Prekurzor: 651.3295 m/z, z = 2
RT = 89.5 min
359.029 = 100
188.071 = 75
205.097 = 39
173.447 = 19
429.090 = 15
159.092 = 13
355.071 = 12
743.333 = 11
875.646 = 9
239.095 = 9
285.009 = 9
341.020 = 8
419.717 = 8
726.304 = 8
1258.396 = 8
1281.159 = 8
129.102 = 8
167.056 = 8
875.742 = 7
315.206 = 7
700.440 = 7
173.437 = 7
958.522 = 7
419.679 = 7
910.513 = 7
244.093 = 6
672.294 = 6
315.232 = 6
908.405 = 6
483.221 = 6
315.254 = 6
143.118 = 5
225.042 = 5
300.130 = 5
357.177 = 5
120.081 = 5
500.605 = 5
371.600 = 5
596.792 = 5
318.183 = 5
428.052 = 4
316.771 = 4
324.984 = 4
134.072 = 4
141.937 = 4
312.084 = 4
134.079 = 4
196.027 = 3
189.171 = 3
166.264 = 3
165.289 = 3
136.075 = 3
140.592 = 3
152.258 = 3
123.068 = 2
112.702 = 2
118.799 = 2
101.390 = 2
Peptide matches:
* NEISNNALAGIW: secure
Formula: C57H88N16O19 | Monoisotopic mass: 1300.6412 Da | Precursor error: +2.5 ppm | Measured neutral mass: 1300.644 Da | Order taken from the database: N1-E2, S4-N6, L8-G10
What each peak is:
205.097 → y1
159.092 → Imm-W
743.333 → b7
726.304 → b7-NH3
244.093 → b2
672.294 → b6
357.177 → b3
318.183 → y2

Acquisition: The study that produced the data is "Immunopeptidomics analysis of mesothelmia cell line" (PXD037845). Sample organism: Homo sapiens. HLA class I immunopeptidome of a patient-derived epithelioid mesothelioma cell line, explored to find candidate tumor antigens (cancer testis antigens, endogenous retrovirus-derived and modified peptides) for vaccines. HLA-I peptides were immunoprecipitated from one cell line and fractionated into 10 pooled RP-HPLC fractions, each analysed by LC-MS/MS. Digestion: none; peptides measured without protease treatment. The mass spectrometer used for acquisition was Orbitrap Fusion.